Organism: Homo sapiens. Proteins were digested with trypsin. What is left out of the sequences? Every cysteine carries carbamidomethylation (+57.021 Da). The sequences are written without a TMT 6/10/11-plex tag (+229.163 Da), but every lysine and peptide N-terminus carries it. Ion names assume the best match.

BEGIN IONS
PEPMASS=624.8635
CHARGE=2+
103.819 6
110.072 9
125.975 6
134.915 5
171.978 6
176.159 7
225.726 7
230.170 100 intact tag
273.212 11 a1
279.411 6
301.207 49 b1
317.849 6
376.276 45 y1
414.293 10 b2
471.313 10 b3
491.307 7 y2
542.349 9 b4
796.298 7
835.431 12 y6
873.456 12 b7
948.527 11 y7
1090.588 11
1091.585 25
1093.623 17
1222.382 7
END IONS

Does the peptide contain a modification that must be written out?
None.

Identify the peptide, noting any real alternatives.
AIGASEDK
ID confidence: 0.99

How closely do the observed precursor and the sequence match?
Calculated m/z: 624.8636; error: -0.2 ppm.

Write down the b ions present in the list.
b1, b2, b3, b4 and b7.

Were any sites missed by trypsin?
No, none.